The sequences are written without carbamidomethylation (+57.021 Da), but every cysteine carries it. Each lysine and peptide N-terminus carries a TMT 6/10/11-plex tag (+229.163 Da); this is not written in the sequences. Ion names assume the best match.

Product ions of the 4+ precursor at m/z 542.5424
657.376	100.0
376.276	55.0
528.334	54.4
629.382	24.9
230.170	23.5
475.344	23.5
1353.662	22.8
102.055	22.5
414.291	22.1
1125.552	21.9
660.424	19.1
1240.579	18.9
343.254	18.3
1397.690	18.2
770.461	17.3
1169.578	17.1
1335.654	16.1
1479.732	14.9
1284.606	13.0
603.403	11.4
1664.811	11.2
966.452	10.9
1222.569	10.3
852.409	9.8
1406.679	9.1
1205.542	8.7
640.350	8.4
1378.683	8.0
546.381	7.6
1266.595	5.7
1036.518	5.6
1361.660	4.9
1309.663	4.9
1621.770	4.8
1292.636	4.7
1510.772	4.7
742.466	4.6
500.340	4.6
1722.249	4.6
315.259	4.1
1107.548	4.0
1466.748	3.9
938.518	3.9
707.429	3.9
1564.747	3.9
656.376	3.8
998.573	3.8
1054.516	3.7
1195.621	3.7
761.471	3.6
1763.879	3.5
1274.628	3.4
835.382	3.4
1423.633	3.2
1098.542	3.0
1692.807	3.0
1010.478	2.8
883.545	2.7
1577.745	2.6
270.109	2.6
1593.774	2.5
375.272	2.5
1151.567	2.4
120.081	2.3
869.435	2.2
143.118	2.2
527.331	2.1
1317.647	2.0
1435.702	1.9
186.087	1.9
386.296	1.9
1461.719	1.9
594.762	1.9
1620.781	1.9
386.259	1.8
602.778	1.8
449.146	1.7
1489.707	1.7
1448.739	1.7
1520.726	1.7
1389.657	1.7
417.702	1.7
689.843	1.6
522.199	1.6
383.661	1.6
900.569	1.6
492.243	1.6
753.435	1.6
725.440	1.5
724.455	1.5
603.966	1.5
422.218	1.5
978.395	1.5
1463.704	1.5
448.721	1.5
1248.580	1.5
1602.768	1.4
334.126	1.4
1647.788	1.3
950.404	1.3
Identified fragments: {"y1 +K": 376.276, "y2 +V": 475.344, "y3 +A": 546.381, "y4 +G": 603.403, "y5 +G": 660.424, "y6 +T": 761.471, "y11": 1284.606, "y12 +L": 1397.690, "y13 +I": 1510.772, "b1 +L": 343.254, "b2 +A": 414.291, "b3 +N": 528.334, "b4 +E": 657.376, "b5 +I": 770.461, "b6 +L": 883.545, "b7 +D[+37.9469]": 1036.518, "b8 +A": 1107.548, "b10 +AN": 1292.636, "b11 +N": 1406.679, "b13 +TG": 1564.747, "b14 +G": 1621.770, "b15 +A": 1692.807, "y11-H2O": 1266.595, "b4-NH3": 640.350, "b5-NH3": 753.435, "b10-H2O": 1274.628, "b11-NH3": 1389.657, "b12-H2O": 1489.707, "a1": 315.259, "a2": 386.296, "a3": 500.340, "a4": 629.382, "a5": 742.466, "a11": 1378.683, "a14": 1593.774, "a15": 1664.811, "AN internal": 186.087, "E immonium": 102.055, "tag ion": 230.170}
First choice: LANEILDAANNTGGAVK, carrying a calcium ion in place of two protons (+37.947 Da) at an undetermined site (prob. 90%)
From protein: Small ribosomal subunit protein uS7 (rpsG, P66615)
Species: Staphylococcus aureus
Observed mass: 2166.140 Da

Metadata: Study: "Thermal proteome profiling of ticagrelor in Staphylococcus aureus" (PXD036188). Sampled organism(s): Staphylococcus aureus. Sample details: tmt mix: ticagrelor doses and temperatures (2D thermal proteome profiling). Proteolysis was carried out with trypsin. The spectra were recorded on Q Exactive.